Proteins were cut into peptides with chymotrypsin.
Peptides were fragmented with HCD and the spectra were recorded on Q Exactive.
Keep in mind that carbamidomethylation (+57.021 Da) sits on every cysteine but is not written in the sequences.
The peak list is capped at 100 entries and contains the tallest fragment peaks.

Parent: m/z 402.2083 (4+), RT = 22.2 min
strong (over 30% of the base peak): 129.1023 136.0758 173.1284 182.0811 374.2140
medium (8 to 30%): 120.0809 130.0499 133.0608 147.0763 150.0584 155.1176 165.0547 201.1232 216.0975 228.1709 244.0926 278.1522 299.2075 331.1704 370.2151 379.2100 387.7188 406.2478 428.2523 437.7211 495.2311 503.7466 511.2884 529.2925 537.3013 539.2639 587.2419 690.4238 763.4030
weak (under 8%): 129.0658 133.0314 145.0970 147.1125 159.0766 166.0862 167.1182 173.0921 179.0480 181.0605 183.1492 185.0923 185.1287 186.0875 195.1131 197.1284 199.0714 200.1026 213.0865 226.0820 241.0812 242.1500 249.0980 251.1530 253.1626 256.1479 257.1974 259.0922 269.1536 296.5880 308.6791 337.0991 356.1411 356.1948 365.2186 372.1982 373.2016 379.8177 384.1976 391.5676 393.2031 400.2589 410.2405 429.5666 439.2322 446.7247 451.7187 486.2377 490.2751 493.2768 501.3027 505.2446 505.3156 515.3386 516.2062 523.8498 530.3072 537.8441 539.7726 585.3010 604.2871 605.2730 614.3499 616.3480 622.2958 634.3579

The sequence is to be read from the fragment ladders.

The precursor ion at m/z 402.2083 carries charge 4+, so its neutral mass is 1604.804 Da.

With water plus a proton (19.018) as the starting point, the y ladder from the C-terminus reads:
y1 150.0584: +131.0406 = M
y2 278.1522: +128.0938 = K
y3 406.2478: +128.0956 = K
y4 505.3156: +99.0678 = V
y5 634.3579: +129.0423 = E
y6 763.4030: +129.0451 = E
Step from the final y ion to the whole peptide (MH+): 842.41 = a gap, not read here

b series from the N-terminal end, starting value H+ (1.007):
b2 228.1709: +227.1636 = a gap (could be K + V, in either order)
b3 299.2075: +71.0366 = A
b4 428.2523: +129.0448 = E
b5 529.2925: +101.0402 = T

Across the two ladders, b 529.2925 to the complement of y 763.4030: 314.12 = a gap (could be Q + W, in either order)

Sequence with mass gaps: (227.1636 Da)AET(314.12 Da)EEVKKM.

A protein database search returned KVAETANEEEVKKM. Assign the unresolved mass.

227.1636: KV, 227.163 by calculation
314.12: ANE, 314.123 by calculation
The peptide's calculated mass is 1604.808 Da.

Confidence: near certain
Fragment annotation:
y1: 150.0584
y2: 278.1522
y3: 406.2478
y4: 505.3156
y4++: 253.1626
y5: 634.3579
y6: 763.4030
y7++: 446.7247
y8++: 503.7466
y9++: 539.2639
b2: 228.1709
b3: 299.2075
b4: 428.2523
b5: 529.2925
y3-NH3++: 195.1131
y5-H2O: 616.3480
y5-H2O++: 308.6791
y6-H2O++: 373.2016
y7-H2O++: 437.7211
y8-NH3++: 495.2311
b4-H2O: 410.2405
b5-H2O: 511.2884
b5-H2O++: 256.1479
a5: 501.3027